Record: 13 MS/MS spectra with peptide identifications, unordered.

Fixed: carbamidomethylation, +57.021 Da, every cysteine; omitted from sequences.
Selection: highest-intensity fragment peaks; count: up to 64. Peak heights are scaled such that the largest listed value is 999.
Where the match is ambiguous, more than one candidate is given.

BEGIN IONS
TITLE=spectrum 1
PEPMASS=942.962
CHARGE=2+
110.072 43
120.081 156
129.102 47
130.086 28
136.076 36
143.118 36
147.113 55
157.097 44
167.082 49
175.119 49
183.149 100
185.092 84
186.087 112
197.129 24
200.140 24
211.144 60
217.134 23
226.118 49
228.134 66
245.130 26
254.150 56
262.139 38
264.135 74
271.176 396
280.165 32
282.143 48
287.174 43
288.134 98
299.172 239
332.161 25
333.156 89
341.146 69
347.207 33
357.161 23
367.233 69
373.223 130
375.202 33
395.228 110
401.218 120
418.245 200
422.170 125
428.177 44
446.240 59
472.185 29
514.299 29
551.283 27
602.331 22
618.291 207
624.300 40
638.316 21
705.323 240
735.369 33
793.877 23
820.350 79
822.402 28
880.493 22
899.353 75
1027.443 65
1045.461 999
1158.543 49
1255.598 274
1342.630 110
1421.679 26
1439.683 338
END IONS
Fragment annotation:
* 147.113 = y1
* 262.139 = y2
* 422.170 = y3
* 618.291 = y5
* 705.323 = y6
* 820.350 = y7
* 1045.461 = y9
* 1158.543 = y10
* 1255.598 = y11
* 1342.630 = y12
* 1439.683 = y13
* 793.877 = y14^2+
* 186.087 = b3
* 299.172 = b4
* 446.240 = b5
* 129.102 = y1-H2O
* 130.086 = y1-NH3
* 1027.443 = y9-H2O
* 1421.679 = y13-H2O
* 271.176 = a4
* 418.245 = a5
* 157.097 = PS-CO internal
* 167.082 = PS-H2O internal
* 183.149 = PL-CO internal
* 185.092 = PS internal
* 197.129 = PV internal
* 211.144 = PL internal
* 217.134 = FP-CO internal
* 226.118 = PQ internal
* 228.134 = GGL internal
* 245.130 = FP internal
* 264.135 = PSP-H2O internal
* 282.143 = PSP internal
* 332.161 = FPS internal
* 341.146 = PQD internal
* 357.161 = PVC internal
* 375.202 = GGLF internal
* 395.228 = PSPL internal
* 428.177 = PQDS internal
* 472.185 = PVCD internal
* 551.283 = PLPQD internal
* 624.300 = PQDSPV internal
* 638.316 = PLPQDS internal
* 120.081 = imm(F)
Leading candidate: AGGLFPSPLPQDSPVCDK - almost certain
Calculated mass: 1883.9087 Da

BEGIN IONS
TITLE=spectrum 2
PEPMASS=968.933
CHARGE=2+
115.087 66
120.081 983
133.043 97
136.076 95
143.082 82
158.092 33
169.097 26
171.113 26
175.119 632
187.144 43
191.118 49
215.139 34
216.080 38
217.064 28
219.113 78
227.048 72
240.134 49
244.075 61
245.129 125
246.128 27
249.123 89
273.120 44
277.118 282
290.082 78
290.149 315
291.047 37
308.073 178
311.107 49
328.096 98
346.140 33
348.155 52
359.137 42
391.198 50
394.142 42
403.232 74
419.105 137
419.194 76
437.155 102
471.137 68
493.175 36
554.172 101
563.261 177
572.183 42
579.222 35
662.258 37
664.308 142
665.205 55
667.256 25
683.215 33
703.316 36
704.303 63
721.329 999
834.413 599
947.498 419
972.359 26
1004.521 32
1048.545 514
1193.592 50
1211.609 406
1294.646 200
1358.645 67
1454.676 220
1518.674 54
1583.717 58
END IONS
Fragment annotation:
* 175.119 = y1
* 403.232 = y3
* 563.261 = y4
* 664.308 = y5
* 721.329 = y6
* 834.413 = y7
* 947.498 = y8
* 1048.545 = y9
* 1211.609 = y10
* 1358.645 = y11
* 1518.674 = y12
* 143.082 = b2
* 290.149 = b3
* 419.194 = b4
* 579.222 = b5
* 158.092 = y1-NH3
* 273.120 = y2-NH3
* 703.316 = y6-H2O
* 704.303 = y6-NH3
* 1193.592 = y10-H2O
* 1294.646 = y11-CH4SO
* 1454.676 = y12-CH4SO
* 1583.717 = y13-CH4SO
* 662.258 = b6-CH4SO
* 972.359 = b8-H2O
* 115.087 = a2
* 391.198 = a4
* 171.113 = LG internal
* 187.144 = TL-CO internal
* 191.118 = AF-CO internal
* 215.139 = TL internal
* 219.113 = AF internal
* 249.123 = FE-CO internal
* 277.118 = FE internal
* 290.082 = EC internal
* 308.073 = CM(+15.99) internal
* 311.107 = M(+15.99)Y internal
* 348.155 = AFE internal
* 471.137 = CM(+15.99)Y internal
* 572.183 = CM(+15.99)YT internal
* 120.081 = imm(F)
* 133.043 = imm(C(cam))
* 136.076 = imm(Y)
Leading candidate: AAFECM(+15.99)YTLLGTCLDR - almost certain
Calculated mass: 1935.8529 Da

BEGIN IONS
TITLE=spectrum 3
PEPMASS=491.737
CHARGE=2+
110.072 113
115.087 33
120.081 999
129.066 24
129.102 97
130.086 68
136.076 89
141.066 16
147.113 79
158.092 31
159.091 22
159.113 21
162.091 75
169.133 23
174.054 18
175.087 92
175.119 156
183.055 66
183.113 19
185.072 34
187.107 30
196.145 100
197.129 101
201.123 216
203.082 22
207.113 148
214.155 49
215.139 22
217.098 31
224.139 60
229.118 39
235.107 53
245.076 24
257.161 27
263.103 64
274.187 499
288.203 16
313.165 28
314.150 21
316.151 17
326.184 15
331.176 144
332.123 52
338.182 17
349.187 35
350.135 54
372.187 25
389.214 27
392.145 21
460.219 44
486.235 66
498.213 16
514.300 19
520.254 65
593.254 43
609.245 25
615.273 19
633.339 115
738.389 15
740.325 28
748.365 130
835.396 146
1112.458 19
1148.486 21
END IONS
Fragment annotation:
* 175.119 = y1
* 274.187 = y2
* 389.214 = y3
* 520.254 = y4
* 633.339 = y5
* 748.365 = y6
* 835.396 = y7
* 235.107 = b2
* 350.135 = b3
* 158.092 = y1-NH3
* 257.161 = y2-NH3
* 372.187 = y3-NH3
* 217.098 = b2-H2O
* 332.123 = b3-H2O
* 207.113 = a2
* 201.123 = DI-CO internal
* 229.118 = DI internal
* 316.151 = SDI internal
* 120.081 = imm(F)
Leading candidate: FSDIMDVR - almost certain
Calculated mass: 981.4590 Da
Protein: Hydroxymethylglutaryl-CoA synthase (LOC118266306, A0A9R0D023)

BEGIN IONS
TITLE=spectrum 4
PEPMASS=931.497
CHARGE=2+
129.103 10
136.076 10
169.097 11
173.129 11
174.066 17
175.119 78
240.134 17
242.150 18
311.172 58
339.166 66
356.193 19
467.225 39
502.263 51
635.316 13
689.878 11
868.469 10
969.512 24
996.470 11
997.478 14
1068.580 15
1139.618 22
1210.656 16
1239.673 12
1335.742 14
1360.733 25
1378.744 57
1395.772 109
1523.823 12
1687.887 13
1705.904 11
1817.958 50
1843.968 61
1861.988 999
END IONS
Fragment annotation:
* 175.119 = y1
* 502.263 = y4
* 1395.772 = y13
* 1523.823 = y14
* 339.166 = b3
* 467.225 = b4
* 635.316 = b6
* 1360.733 = b13
* 1687.887 = b16
* 868.469 = y7-NH3
* 969.512 = y8-NH3
* 1068.580 = y9-NH3
* 1139.618 = y10-NH3
* 1210.656 = y11-NH3
* 1378.744 = y13-NH3
* 689.878 = y13-NH3^2+
* 311.172 = a3
* 1861.988 = p
* 240.134 = PAA internal
* 242.150 = AAV internal
* 356.193 = NLQ internal
Leading candidate: (-17.03)-QNLQPAAAVTNLRPTER - highly likely
Calculated mass: 1860.9806 Da

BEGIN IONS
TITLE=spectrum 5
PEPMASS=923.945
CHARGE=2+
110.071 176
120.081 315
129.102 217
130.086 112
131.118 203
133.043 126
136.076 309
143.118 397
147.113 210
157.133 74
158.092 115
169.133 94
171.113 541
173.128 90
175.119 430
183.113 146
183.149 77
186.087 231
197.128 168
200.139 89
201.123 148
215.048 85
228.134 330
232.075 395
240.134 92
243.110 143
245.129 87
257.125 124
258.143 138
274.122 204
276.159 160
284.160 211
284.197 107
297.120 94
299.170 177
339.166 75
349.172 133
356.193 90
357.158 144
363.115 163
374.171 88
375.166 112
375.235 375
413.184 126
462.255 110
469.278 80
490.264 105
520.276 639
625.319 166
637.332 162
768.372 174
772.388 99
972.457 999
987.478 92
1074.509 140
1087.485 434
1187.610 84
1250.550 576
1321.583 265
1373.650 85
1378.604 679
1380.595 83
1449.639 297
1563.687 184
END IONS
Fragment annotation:
* 175.119 = y1
* 375.235 = y3
* 490.264 = y4
* 637.332 = y5
* 768.372 = y6
* 972.457 = y8
* 1087.485 = y9
* 1250.550 = y10
* 1321.583 = y11
* 1378.604 = y12
* 1449.639 = y13
* 1563.687 = y14
* 171.113 = b2
* 284.197 = b3
* 469.278 = b5
* 158.092 = y1-NH3
* 143.118 = a2
* 173.128 = VT-CO internal
* 183.113 = VT-H2O internal
* 186.087 = NA internal
* 200.139 = LN-CO internal
* 201.123 = VT internal
* 228.134 = LN internal
* 243.110 = NAG internal
* 299.170 = LNA internal
* 356.193 = LNAG internal
* 120.081 = imm(F)
* 136.076 = imm(Y)
Leading candidate: AVLNAGAYDGFMFDVTR - almost certain
Calculated mass: 1845.8720 Da

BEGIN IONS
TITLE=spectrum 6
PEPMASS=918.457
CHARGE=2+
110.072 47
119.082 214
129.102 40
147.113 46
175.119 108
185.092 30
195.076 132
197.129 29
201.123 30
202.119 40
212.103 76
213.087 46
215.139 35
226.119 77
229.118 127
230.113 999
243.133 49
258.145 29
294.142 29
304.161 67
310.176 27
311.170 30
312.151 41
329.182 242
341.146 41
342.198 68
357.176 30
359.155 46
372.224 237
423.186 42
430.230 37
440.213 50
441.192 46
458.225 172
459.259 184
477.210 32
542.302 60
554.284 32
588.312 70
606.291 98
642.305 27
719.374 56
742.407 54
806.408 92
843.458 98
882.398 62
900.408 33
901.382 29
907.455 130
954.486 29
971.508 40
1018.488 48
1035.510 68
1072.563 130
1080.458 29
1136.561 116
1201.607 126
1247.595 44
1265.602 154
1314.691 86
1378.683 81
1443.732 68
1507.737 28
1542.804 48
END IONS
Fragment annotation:
* 147.113 = y1
* 372.224 = y3
* 459.259 = y4
* 606.291 = y5
* 719.374 = y6
* 806.408 = y7
* 907.455 = y8
* 1035.510 = y9
* 1136.561 = y10
* 1265.602 = y11
* 1378.683 = y12
* 1507.737 = y13
* 230.113 = b2
* 329.182 = b3
* 458.225 = b4
* 129.102 = y1-H2O
* 258.145 = y2-NH3
* 742.407 = y7-CH4SO
* 843.458 = y8-CH4SO
* 1018.488 = y9-NH3
* 1072.563 = y10-CH4SO
* 1201.607 = y11-CH4SO
* 1247.595 = y11-H2O
* 1314.691 = y12-CH4SO
* 1443.732 = y13-CH4SO
* 1542.804 = y14-CH4SO
* 212.103 = b2-H2O
* 213.087 = b2-NH3
* 311.170 = b3-H2O
* 440.213 = b4-H2O
* 554.284 = b5-NH3
* 202.119 = a2
* 430.230 = a4
* 185.092 = SP internal
* 201.123 = SL internal
* 215.139 = EI-CO internal
* 226.119 = PQ internal
* 229.118 = VE internal
* 243.133 = EI internal
* 341.146 = ETQ-H2O internal
* 357.176 = QVE internal
* 359.155 = ETQ internal
Leading candidate: TQVEIETQTSLM(+15.99)SPQK - almost certain
Calculated mass: 1834.8982 Da

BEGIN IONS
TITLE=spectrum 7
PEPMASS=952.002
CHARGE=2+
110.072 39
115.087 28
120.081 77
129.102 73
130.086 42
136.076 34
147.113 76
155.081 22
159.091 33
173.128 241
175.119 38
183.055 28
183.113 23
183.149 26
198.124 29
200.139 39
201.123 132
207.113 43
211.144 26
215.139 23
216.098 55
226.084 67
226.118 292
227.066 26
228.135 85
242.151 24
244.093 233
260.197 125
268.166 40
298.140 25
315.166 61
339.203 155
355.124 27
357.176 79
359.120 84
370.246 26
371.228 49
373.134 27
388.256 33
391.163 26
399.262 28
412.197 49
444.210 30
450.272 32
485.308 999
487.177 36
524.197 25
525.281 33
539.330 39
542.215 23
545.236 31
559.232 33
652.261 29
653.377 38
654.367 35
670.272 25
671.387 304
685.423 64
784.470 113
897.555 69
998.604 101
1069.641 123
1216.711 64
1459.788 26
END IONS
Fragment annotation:
* 147.113 = y1
* 260.197 = y2
* 388.256 = y3
* 485.308 = y4
* 671.387 = y5
* 784.470 = y6
* 897.555 = y7
* 998.604 = y8
* 1069.641 = y9
* 1216.711 = y10
* 1459.788 = y12
* 201.123 = b2
* 315.166 = b3
* 444.210 = b4
* 559.232 = b5
* 129.102 = y1-H2O
* 130.086 = y1-NH3
* 370.246 = y3-H2O
* 371.228 = y3-NH3
* 654.367 = y5-NH3
* 183.113 = b2-H2O
* 298.140 = b3-NH3
* 542.215 = b5-NH3
* 670.272 = b6-NH3
* 173.128 = a2
* 198.124 = PQ-CO internal
* 200.139 = LN-CO internal
* 215.139 = TI internal
* 216.098 = NE-CO internal
* 226.084 = NE-H2O internal
* 226.118 = PQ internal
* 228.135 = LN internal
* 242.151 = QI internal
* 244.093 = NE internal
* 339.203 = PQI internal
* 355.124 = EDQ-H2O internal
* 357.176 = LNE internal
* 359.120 = NED internal
* 373.134 = EDQ internal
* 391.163 = DQF internal
* 399.262 = ATII internal
* 412.197 = WPQ internal
* 487.177 = NEDQ internal
* 525.281 = IWPQ internal
* 120.081 = imm(F)
* 159.091 = imm(W)
Leading candidate: SLNEDQFATIIWPQIK - almost certain
Calculated mass: 1901.9887 Da
Protein: Myb-binding protein 1A-like protein (LOC118275201, A0A9R0DDA7)

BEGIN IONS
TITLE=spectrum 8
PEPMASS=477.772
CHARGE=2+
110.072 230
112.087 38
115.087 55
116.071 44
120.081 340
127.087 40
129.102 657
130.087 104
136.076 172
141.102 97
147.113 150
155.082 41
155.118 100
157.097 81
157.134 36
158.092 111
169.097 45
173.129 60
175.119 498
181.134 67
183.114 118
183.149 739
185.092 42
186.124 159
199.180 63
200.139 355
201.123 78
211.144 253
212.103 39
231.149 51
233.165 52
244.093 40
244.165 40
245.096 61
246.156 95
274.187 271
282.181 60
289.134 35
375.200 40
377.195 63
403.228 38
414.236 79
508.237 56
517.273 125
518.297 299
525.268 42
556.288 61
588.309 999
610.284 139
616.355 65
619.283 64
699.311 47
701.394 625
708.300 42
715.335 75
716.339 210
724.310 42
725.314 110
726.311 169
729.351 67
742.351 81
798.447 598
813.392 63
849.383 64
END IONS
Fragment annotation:
* 175.119 = y1
* 274.187 = y2
* 403.228 = y3
* 517.273 = y4
* 588.309 = y5
* 701.394 = y6
* 798.447 = y7
* 157.097 = b2
* 158.092 = y1-NH3
* 129.102 = a2
* 183.149 = PL-CO internal
* 211.144 = PL internal
* 244.093 = NE internal
* 282.181 = PLA internal
* 525.268 = PLANE internal
* 112.087 = imm(R-NH3)
Leading candidate: GVPLANEVR - almost certain
Calculated mass: 953.5294 Da

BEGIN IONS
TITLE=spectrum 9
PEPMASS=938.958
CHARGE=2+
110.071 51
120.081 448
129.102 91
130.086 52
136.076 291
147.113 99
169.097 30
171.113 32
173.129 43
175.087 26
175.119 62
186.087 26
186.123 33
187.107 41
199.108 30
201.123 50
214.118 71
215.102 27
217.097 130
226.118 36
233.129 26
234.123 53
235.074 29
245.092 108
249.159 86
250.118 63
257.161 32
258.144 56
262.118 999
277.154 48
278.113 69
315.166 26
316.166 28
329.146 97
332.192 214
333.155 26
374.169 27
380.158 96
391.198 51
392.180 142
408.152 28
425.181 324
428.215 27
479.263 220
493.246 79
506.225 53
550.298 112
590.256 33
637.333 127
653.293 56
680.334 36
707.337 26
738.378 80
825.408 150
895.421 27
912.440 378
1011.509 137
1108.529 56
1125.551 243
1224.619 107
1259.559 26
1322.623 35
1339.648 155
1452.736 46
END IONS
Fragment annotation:
* 147.113 = y1
* 332.192 = y3
* 479.263 = y4
* 550.298 = y5
* 637.333 = y6
* 738.378 = y7
* 825.408 = y8
* 912.440 = y9
* 1011.509 = y10
* 1125.551 = y11
* 1224.619 = y12
* 1339.648 = y13
* 1452.736 = y14
* 262.118 = b2
* 425.181 = b3
* 653.293 = b5
* 129.102 = y1-H2O
* 130.086 = y1-NH3
* 257.161 = y2-H2O
* 258.144 = y2-NH3
* 315.166 = y3-NH3
* 895.421 = y9-NH3
* 1108.529 = y11-NH3
* 1322.623 = y13-NH3
* 245.092 = b2-NH3
* 408.152 = b3-NH3
* 234.123 = a2
* 169.097 = VS-H2O internal
* 186.087 = GQ internal
* 186.123 = VN-CO internal
* 187.107 = VS internal
* 214.118 = VN internal
* 215.102 = DV internal
* 249.159 = YL-CO internal
* 250.118 = NY-CO internal
* 277.154 = YL internal
* 278.113 = NY internal
* 329.146 = DVN internal
* 333.155 = FGQ internal
* 391.198 = NYL internal
* 392.180 = YLD internal
* 428.215 = DVNV internal
* 506.225 = NYLD internal
* 120.081 = imm(F)
* 136.076 = imm(Y)
Leading candidate: FNYLDVNVSSTSAFGQK - almost certain
Calculated mass: 1875.9003 Da

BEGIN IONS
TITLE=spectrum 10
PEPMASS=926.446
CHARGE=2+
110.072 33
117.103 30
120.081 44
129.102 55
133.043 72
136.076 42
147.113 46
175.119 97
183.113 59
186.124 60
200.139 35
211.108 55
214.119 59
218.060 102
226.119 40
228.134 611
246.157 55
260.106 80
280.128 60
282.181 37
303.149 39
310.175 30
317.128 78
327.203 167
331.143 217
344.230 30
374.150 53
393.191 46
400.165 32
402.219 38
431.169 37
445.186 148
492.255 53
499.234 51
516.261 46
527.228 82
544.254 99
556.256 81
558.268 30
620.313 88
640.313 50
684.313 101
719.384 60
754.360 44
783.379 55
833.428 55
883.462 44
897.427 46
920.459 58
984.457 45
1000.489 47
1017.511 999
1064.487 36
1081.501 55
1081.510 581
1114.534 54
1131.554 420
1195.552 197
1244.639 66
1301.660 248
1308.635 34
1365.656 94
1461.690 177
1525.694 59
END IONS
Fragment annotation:
* 175.119 = y1
* 246.157 = y2
* 393.191 = y3
* 556.256 = y4
* 684.313 = y5
* 783.379 = y6
* 897.427 = y7
* 984.457 = y8
* 1081.510 = y9
* 1195.552 = y10
* 1308.635 = y11
* 1365.656 = y12
* 1525.694 = y13
* 228.134 = b2
* 327.203 = b3
* 544.254 = b5
* 492.255 = y4-CH4SO
* 620.313 = y5-CH4SO
* 719.384 = y6-CH4SO
* 833.428 = y7-CH4SO
* 920.459 = y8-CH4SO
* 1017.511 = y9-CH4SO
* 1064.487 = y9-NH3
* 1131.554 = y10-CH4SO
* 1244.639 = y11-CH4SO
* 1301.660 = y12-CH4SO
* 1461.690 = y13-CH4SO
* 211.108 = b2-NH3
* 310.175 = b3-NH3
* 527.228 = b5-NH3
* 640.313 = b6-NH3
* 754.360 = b7-NH3
* 200.139 = a2
* 516.261 = a5
* 186.124 = NV-CO internal
* 214.119 = NV internal
* 218.060 = CG internal
* 260.106 = VC internal
* 317.128 = VCG internal
* 331.143 = CGL internal
* 374.150 = NVC internal
* 431.169 = NVCG internal
* 445.186 = CGLN internal
* 133.043 = imm(C(cam))
* 136.076 = imm(Y)
Leading candidate: INVCGLNPSNVQYM(+15.99)AR - almost certain
Calculated mass: 1850.8767 Da
Protein: Aspartate aminotransferase (LOC118263189, A0A9R0EFN9)

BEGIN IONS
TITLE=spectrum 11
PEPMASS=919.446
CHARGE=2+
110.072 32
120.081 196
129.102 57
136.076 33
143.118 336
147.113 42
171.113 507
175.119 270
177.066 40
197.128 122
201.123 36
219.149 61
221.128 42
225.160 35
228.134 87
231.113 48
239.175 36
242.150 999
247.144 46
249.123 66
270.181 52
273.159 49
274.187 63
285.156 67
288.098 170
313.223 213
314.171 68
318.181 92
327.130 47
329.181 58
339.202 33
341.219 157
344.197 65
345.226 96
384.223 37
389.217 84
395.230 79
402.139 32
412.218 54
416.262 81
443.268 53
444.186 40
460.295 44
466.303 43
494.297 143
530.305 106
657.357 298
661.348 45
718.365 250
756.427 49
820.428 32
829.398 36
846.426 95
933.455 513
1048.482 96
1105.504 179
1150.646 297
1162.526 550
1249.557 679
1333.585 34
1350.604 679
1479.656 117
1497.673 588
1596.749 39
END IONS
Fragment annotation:
* 175.119 = y1
* 274.187 = y2
* 345.226 = y3
* 416.262 = y4
* 530.305 = y5
* 661.348 = y6
* 718.365 = y7
* 846.426 = y8
* 933.455 = y9
* 1048.482 = y10
* 1105.504 = y11
* 1162.526 = y12
* 1249.557 = y13
* 1350.604 = y14
* 1497.673 = y15
* 1596.749 = y16
* 171.113 = b2
* 242.150 = b3
* 341.219 = b4
* 829.398 = y8-NH3
* 1333.585 = y14-NH3
* 1479.656 = y15-H2O
* 143.118 = a2
* 313.223 = a4
* 219.149 = VF-CO internal
* 221.128 = FT-CO internal
* 231.113 = FT-H2O internal
* 247.144 = VF internal
* 249.123 = FT internal
* 318.181 = AVF internal
* 120.081 = imm(F)
Leading candidate: GLAVFTSGGDSQGMNAAVR - almost certain
Calculated mass: 1836.8788 Da

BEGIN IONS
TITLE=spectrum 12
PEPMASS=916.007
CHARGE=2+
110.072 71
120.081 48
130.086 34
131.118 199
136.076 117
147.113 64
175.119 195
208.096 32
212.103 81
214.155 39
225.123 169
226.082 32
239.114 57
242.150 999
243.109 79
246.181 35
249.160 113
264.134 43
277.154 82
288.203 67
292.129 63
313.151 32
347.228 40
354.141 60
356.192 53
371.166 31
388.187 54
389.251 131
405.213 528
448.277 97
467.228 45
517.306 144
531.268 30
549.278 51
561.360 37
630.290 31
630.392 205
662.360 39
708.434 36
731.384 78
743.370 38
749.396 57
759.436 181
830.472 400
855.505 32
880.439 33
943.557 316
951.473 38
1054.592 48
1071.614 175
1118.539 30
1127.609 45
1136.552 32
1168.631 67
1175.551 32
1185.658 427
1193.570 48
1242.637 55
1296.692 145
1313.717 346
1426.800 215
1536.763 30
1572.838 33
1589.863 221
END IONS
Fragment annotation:
* 175.119 = y1
* 288.203 = y2
* 389.251 = y3
* 517.306 = y4
* 630.392 = y5
* 759.436 = y6
* 830.472 = y7
* 943.557 = y8
* 1071.614 = y9
* 1185.658 = y10
* 1313.717 = y11
* 1426.800 = y12
* 1589.863 = y13
* 242.150 = b2
* 405.213 = b3
* 1054.592 = y9-NH3
* 1168.631 = y10-NH3
* 1572.838 = y13-NH3
* 225.123 = b2-NH3
* 388.187 = b3-NH3
* 743.370 = b6-NH3
* 1296.692 = b11-H2O
* 214.155 = a2
* 243.109 = QN internal
* 249.160 = YL-CO internal
* 264.134 = QY-CO internal
* 277.154 = YL internal
* 292.129 = QY internal
* 356.192 = LQN internal
* 371.166 = QNQ internal
* 136.076 = imm(Y)
Leading candidate: IQYLQNQLAELQTIR - almost certain
Calculated mass: 1829.9999 Da
Protein: MICOS complex subunit MIC60 (LOC118270324, A0A9R0D698)

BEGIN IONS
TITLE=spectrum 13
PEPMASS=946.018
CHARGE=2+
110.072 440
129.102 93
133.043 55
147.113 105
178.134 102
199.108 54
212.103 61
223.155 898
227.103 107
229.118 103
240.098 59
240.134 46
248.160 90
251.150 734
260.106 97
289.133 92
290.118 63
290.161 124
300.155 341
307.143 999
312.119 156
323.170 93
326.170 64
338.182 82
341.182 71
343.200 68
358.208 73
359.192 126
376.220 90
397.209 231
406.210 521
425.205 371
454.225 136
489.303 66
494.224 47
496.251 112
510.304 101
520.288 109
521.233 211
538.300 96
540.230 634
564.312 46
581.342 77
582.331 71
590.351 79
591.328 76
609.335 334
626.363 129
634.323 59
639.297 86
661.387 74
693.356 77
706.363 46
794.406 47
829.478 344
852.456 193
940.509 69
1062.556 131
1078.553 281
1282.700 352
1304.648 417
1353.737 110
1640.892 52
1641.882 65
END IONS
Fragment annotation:
* 147.113 = y1
* 248.160 = y2
* 376.220 = y3
* 489.303 = y4
* 590.351 = y5
* 661.387 = y6
* 829.478 = y8
* 1282.700 = y12
* 1353.737 = y13
* 1640.892 = y16
* 251.150 = b2
* 338.182 = b3
* 538.300 = b5
* 609.335 = b6
* 1062.556 = b10
* 129.102 = y1-H2O
* 358.208 = y3-H2O
* 359.192 = y3-NH3
* 940.509 = y9-NH3
* 520.288 = b5-H2O
* 591.328 = b6-H2O
* 693.356 = b14-NH3^2+
* 223.155 = a2
* 510.304 = a5
* 581.342 = a6
* 229.118 = VE internal
* 240.134 = PAA internal
* 326.170 = PVE internal
* 341.182 = PAAT internal
* 343.200 = TIQ internal
* 397.209 = APVE internal
* 110.072 = imm(H)
* 1641.882 = y16 M+1
Leading candidate: HISSLAPVEQPAATIQTK - almost certain
Calculated mass: 1890.0211 Da

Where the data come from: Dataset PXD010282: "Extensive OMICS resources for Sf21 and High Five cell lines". Organisms in this study: Spodoptera frugiperda and Trichoplusia ni. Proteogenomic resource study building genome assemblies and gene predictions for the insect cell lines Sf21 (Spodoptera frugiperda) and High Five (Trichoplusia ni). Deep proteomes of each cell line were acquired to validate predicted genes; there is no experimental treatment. Digestion was done with trypsin. Peaks come from MaxQuant's processed lists, in which most multiply charged fragments are given as 1+.